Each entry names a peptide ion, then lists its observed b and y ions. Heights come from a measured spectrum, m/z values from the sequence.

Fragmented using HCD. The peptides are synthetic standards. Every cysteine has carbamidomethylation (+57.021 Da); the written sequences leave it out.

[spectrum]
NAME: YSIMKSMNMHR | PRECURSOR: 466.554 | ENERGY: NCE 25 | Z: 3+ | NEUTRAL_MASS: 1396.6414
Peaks
175.119(6) = y1
251.103(15) = b2
312.178(6) = y2
388.171(1) = y6^2
443.218(5) = y3
452.218(22) = y7^2
517.738(39) = y8^2
557.261(9) = y4
574.280(65) = y9^2
617.796(100) = y10^2
688.302(5) = y5
775.334(25) = y6
903.429(10) = y7
1034.469(4) = y8

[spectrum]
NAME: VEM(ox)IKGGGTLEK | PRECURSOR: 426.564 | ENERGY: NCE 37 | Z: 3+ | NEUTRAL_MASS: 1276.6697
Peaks
147.113(64) = y1
229.118(19) = b2
276.155(35) = y2
376.154(10) = b3
389.239(18) = y3
395.227(21) = y8^2
451.769(4) = y9^2
489.238(2) = b4
490.287(5) = y4
525.287(7) = y10^2
547.309(8) = y5
604.330(14) = y6
617.333(3) = b5
661.352(100) = y7
789.446(42) = y8
902.531(11) = y9

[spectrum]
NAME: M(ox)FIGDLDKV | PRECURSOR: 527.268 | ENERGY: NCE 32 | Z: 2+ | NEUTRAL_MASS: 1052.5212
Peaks
118.086(18) = y1
246.181(39) = y2
295.111(60) = b2
361.208(21) = y3
408.195(55) = b3
474.292(22) = y4
580.244(7) = b5
589.319(13) = y5
646.341(100) = y6
759.425(71) = y7
906.493(22) = y8

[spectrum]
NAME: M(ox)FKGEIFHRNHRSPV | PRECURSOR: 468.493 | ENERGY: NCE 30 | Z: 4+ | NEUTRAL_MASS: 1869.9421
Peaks
118.086(3) = y1
215.139(13) = y2
295.111(1) = b2
298.169(3) = y5^2
302.171(3) = y3
305.139(1) = b5^2
334.850(7) = y8^3
383.872(15) = y9^3
421.567(12) = y10^3
433.241(9) = y7^2
458.272(3) = y4
483.588(27) = y12^3
501.771(75) = y8^2
523.933(2) = b12^3
526.287(22) = y13^3
575.305(100) = y9^2
585.295(3) = b14^3
595.331(4) = y5
609.270(24) = b5
631.847(17) = y10^2
696.368(4) = y11^2
709.374(2) = y6
722.354(10) = b6
724.879(21) = y12^2
869.423(1) = b7

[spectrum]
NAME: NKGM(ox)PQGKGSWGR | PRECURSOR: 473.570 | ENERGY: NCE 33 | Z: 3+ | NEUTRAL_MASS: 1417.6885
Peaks
175.119(7) = y1
224.105(2) = b4^2
232.140(7) = y2
243.145(7) = b2
272.631(3) = b5^2
281.640(1) = y5^2
300.167(4) = b3
345.688(6) = y6^2
374.198(5) = y7^2
418.220(16) = y3
429.219(5) = b8^2
438.228(4) = y8^2
447.202(10) = b4
486.754(100) = y9^2
505.252(11) = y4
544.255(5) = b5
560.272(9) = y10^2
562.273(80) = y5
588.783(41) = y11^2
652.830(8) = y12^2
672.313(2) = b6
690.368(9) = y6
729.335(1) = b7
747.390(40) = y7
875.448(6) = y8
972.501(23) = y9

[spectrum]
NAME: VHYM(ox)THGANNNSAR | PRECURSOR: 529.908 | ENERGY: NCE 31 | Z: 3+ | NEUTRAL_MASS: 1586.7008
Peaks
175.119(10) = y1
237.135(81) = b2
246.156(4) = y2
333.188(7) = y3
393.174(6) = b6^2
400.198(7) = b3
421.684(8) = b7^2
447.231(10) = y4
457.203(6) = b8^2
470.721(30) = y9^2
514.224(3) = b9^2
521.245(19) = y10^2
547.233(3) = b4
561.274(11) = y5
571.246(2) = b10^2
594.762(16) = y11^2
628.267(2) = b11^2
648.281(2) = b5
675.317(33) = y6
676.294(100) = y12^2
744.823(14) = y13^2
746.354(22) = y7
803.375(74) = y8
940.434(10) = y9
1041.482(13) = y10
1188.517(2) = y11

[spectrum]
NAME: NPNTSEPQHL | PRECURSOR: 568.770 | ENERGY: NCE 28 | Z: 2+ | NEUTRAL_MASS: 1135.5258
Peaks
212.103(32) = b2
269.161(17) = y2
326.146(16) = b3
427.194(8) = b4
463.222(10) = y8^2
494.272(50) = y4
503.223(24) = b9^2
511.749(100) = y9^2
710.347(30) = y6
811.394(41) = y7
925.437(15) = y8

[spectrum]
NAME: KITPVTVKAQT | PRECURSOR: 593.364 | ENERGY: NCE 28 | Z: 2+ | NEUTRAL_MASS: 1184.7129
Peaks
120.066(3) = y1
242.186(32) = b2
248.124(10) = y2
319.161(5) = y3
343.234(74) = b3
422.250(20) = y8^2
447.256(30) = y4
469.805(2) = b9^2
472.774(45) = y9^2
529.316(2) = y10^2
533.835(25) = b10^2
539.355(9) = b5
546.325(11) = y5
640.403(7) = b6
647.372(20) = y6
739.471(20) = b7
746.441(9) = y7
843.493(100) = y8
867.566(10) = b8
938.603(11) = b9
944.541(62) = y9
1057.625(14) = y10

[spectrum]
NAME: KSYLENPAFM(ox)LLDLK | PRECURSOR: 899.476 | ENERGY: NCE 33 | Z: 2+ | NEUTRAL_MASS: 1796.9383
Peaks
147.113(58) = y1
216.134(24) = b2
260.197(100) = y2
375.224(60) = y3
379.198(13) = b3
452.232(9) = b8^2
488.308(27) = y4
492.282(27) = b4
525.766(13) = b9^2
599.284(34) = b10^2
601.392(20) = y5
621.324(42) = b5
735.367(46) = b6
748.427(11) = y6
832.420(9) = b7
895.496(12) = y7
903.457(21) = b8
966.533(12) = y8
1050.526(24) = b9
1063.586(88) = y9
1177.629(21) = y10
1197.561(13) = b10
1306.671(20) = y11
1310.645(8) = b11
1419.755(9) = y12
1423.729(8) = b12
1538.756(10) = b13